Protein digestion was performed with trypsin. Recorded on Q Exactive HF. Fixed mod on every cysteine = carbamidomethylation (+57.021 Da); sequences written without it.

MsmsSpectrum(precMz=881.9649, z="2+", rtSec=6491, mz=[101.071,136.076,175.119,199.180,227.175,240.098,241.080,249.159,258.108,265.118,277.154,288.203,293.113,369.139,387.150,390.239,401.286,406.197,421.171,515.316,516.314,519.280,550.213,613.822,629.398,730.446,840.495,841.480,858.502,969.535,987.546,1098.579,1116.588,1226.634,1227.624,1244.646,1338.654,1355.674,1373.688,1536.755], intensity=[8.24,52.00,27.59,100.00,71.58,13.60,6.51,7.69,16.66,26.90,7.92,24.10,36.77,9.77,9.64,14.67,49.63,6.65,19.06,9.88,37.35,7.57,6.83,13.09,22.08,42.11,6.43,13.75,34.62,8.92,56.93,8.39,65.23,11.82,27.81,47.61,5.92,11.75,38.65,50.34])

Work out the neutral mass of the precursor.
From (m/z − 1.00728) × 2 we get 1761.915 Da.

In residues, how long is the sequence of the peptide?
It contains 14 residues.

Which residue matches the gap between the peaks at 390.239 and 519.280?
The two peaks differ by 129.041; this matches glutamate (E), residue mass 129.043.

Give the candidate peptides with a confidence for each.
IIYEQEEQTLDILR
ID confidence: 0.99
Also possible: nothing close

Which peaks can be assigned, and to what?
  101.071 imm Q
  136.076 imm Y
  175.119 y1
  199.180 a2
  227.175 b2
  240.098 EQ-H2O internal
  249.159 IY-CO internal
  258.108 EQ internal
  265.118 YE-CO internal
  277.154 IY internal
  288.203 y2
  293.113 YE internal
  369.139 EQE-H2O internal
  387.150 EQE internal
  390.239 b3
  401.286 y3
  406.197 IYE internal
  421.171 YEQ internal
  516.314 y4
  519.280 b4
  550.213 YEQE internal
  613.822 y10-H2O++
  629.398 y5
  730.446 y6
  840.495 y7-H2O
  841.480 y7-NH3
  858.502 y7
  969.535 y8-H2O
  987.546 y8
  1098.579 y9-H2O
  1116.588 y9
  1226.634 y10-H2O
  1227.624 y10-NH3
  1244.646 y10
  1355.674 y11-H2O
  1373.688 y11
  1536.755 y12